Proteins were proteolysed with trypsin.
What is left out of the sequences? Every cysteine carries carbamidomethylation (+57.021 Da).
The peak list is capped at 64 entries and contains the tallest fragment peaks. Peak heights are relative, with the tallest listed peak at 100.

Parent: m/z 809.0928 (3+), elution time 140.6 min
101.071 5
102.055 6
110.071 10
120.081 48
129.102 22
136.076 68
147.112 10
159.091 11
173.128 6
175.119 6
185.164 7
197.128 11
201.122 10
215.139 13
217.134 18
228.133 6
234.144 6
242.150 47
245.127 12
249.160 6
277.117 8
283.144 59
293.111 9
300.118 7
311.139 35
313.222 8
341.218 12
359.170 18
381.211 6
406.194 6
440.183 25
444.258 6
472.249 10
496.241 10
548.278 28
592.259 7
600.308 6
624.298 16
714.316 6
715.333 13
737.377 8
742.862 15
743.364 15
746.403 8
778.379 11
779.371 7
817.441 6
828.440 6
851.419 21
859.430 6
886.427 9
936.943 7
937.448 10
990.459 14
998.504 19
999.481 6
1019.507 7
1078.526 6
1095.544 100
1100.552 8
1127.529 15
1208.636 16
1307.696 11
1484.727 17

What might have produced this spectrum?
GALVYELADSVVIPFNIQDYAK
Confidence in the match: 0.99

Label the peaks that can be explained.
101.071,a2
102.055,imm(E)
120.081,imm(F)
129.102,y1-H2O
136.076,imm(Y)
147.112,y1
201.122,y2-NH3
217.134,int(PF-CO)
228.133,int(NI)
242.150,b3
245.127,int(PF)
293.111,int(YE)
313.222,a4
341.218,b4
359.170,int(PFN)
381.211,y3
406.194,int(YEL)
496.241,y4
548.278,y9²⁺
624.298,y5
737.377,y6
746.403,b7
817.441,b8
851.419,y7
998.504,y8
1019.507,b10
1078.526,y9-NH3
1095.544,y9
1100.552,b11-H2O
1208.636,y10
1307.696,y11

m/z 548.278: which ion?
m/z 548.278 represents y9²⁺, namely the last 9 residues (PFNIQDYAK), charge 2+.